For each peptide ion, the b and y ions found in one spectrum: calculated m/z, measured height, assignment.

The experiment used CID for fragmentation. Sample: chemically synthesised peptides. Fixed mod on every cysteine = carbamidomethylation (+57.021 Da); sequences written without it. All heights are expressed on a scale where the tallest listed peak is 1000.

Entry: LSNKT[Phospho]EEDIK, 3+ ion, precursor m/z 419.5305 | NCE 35
<peaks>
147.113 <100> y1
201.123 <170> b2
252.637 <30> y4^2+
260.197 <830> y2
312.641 <300> b5^2+
315.166 <30> b3
317.158 <40> y5^2+
375.224 <140> y3
377.163 <40> b6^2+
407.665 <310> y6^2+
441.684 <80> b7^2+
443.261 <100> b4
471.713 <60> y7^2+
499.197 <1000> b8^2+
504.266 <90> y4
528.734 <890> y8^2+
555.739 <230> b9^2+
572.250 <800> y9^2+
624.275 <20> b5
633.309 <10> y5
753.318 <10> b6
</peaks>

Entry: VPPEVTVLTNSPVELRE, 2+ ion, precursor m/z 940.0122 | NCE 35
<peaks>
304.162 <40> y2
417.246 <80> y3
423.224 <130> b4
522.292 <60> b5
522.770 <30> y9^2+
546.288 <80> y4
623.340 <80> b6
628.846 <10> y11^2+
722.408 <250> b7
742.409 <300> y6
829.441 <210> y7
835.492 <250> b8
841.952 <190> y15^2+
866.486 <90> b16^2+
890.478 <1000> y16^2+
1044.532 <390> y9
1050.583 <50> b10
1137.615 <100> b11
1157.616 <400> y10
1256.684 <120> y11
1333.736 <50> b13
1357.732 <190> y12
1456.801 <60> y13
1462.779 <50> b14
1575.863 <40> b15
1682.896 <170> y15
</peaks>

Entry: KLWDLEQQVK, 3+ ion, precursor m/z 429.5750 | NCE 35
<peaks>
147.113 <150> y1
187.624 <30> y3^2+
242.186 <140> b2
246.181 <100> y2
251.653 <130> y4^2+
272.150 <30> b4^2+
316.174 <180> y5^2+
328.692 <220> b5^2+
372.716 <130> y6^2+
374.240 <160> y3
393.213 <760> b6^2+
457.243 <100> b7^2+
502.298 <1000> y4
521.272 <120> b8^2+
523.269 <80> y8^2+
543.293 <600> b4
570.806 <370> b9^2+
579.811 <30> y9^2+
631.341 <440> y5
656.377 <400> b5
744.425 <20> y6
785.419 <80> b6
</peaks>

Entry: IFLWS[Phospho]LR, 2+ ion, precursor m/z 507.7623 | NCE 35
<peaks>
175.119 <30> y1
261.160 <520> b2
288.203 <80> y2
374.244 <140> b3
377.686 <130> y5^2+
451.220 <110> y6^2+
455.201 <120> y3
560.323 <70> b4
641.281 <340> y4
754.365 <1000> y5
901.433 <60> y6
</peaks>

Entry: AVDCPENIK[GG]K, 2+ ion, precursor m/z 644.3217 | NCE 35
<peaks>
286.140 <90> b3
389.251 <180> y2
421.740 <100> y6^2+
446.170 <170> b4
502.335 <660> y3
543.223 <20> b5
559.269 <610> y8^2+
571.269 <50> b9^2+
608.803 <160> y9^2+
616.378 <330> y4
672.266 <40> b6
745.420 <50> y5
786.309 <110> b7
842.473 <1000> y6
899.393 <110> b8
1002.504 <130> y7
1117.531 <220> y8
1141.531 <210> b9
</peaks>

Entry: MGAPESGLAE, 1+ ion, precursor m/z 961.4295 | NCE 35
<peaks>
476.235 <40> y5
486.202 <60> b5
573.234 <70> b6
630.255 <50> b7
702.330 <1000> y7
743.339 <620> b8
773.368 <250> y8
814.376 <780> b9
830.389 <50> y9
</peaks>

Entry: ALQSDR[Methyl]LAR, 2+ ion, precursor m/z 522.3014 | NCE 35
<peaks>
175.119 <220> y1
185.128 <70> b2
246.156 <80> y2
265.182 <1000> y4^2+
313.187 <90> b3
322.696 <30> y5^2+
359.240 <150> y3
366.212 <40> y6^2+
400.219 <30> b4
430.241 <100> y7^2+
435.246 <20> b8^2+
486.783 <50> y8^2+
515.246 <70> b5
529.357 <190> y4
644.384 <10> y5
685.363 <90> b6
731.416 <20> y6
798.447 <60> b7
859.474 <10> y7
869.484 <530> b8
</peaks>

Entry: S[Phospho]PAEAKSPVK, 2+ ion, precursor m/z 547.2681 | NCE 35
<peaks>
246.181 <10> y2
265.058 <10> b2
315.203 <10> y6^2+
336.096 <20> b3
343.234 <40> y3
379.724 <40> y7^2+
415.243 <570> y8^2+
430.266 <100> y4
463.769 <1000> y9^2+
465.138 <50> b4
474.215 <10> b9^2+
536.175 <50> b5
558.361 <30> y5
629.398 <140> y6
664.270 <50> b6
751.302 <20> b7
758.441 <340> y7
829.478 <20> y8
947.423 <50> b9
</peaks>

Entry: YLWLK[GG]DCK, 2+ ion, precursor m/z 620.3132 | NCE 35
<peaks>
277.155 <250> b2
307.143 <360> y2
332.658 <30> y4^2+
389.200 <20> y5^2+
409.732 <10> b5^2+
422.170 <210> y3
463.234 <340> b3
467.245 <20> b6^2+
482.239 <880> y6^2+
538.781 <70> y7^2+
547.260 <30> b7^2+
576.318 <240> b4
664.308 <530> y4
777.392 <580> y5
818.456 <190> b5
933.483 <300> b6
963.472 <1000> y6
1076.556 <20> y7
1093.514 <90> b7
</peaks>